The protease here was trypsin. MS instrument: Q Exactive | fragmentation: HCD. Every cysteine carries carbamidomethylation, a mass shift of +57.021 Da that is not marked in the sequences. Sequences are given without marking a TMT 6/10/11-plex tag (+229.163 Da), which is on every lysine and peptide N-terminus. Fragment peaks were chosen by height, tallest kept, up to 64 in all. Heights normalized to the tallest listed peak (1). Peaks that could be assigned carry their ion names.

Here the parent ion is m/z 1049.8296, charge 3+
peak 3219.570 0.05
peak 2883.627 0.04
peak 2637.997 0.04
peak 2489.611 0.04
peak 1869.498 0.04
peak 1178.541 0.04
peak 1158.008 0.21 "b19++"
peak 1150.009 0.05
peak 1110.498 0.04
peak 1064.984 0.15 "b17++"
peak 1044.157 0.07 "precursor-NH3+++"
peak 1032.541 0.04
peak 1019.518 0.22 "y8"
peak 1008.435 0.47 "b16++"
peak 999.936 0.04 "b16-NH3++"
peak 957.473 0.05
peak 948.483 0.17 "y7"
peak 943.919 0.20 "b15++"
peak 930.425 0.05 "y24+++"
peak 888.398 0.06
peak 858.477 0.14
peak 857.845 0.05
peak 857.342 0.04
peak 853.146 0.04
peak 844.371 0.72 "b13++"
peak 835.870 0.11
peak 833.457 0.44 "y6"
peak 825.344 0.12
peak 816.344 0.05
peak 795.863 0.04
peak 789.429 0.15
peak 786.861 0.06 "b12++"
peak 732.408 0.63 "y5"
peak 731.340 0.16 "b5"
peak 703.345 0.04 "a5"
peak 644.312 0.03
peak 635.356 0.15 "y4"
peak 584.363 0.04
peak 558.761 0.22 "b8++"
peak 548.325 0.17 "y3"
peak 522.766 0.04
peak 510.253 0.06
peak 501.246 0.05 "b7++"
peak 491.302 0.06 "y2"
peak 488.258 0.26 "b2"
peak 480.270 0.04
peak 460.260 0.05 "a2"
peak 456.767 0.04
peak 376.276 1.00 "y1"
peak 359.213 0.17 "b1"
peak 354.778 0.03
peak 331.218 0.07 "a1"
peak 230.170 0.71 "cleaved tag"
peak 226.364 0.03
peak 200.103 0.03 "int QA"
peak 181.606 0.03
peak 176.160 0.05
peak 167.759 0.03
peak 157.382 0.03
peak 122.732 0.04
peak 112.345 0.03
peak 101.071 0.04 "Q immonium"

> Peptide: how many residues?
Number of residues: 25.

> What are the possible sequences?
EEGGENRDQAQEDAQEIADTPSGDK
Probability: 99%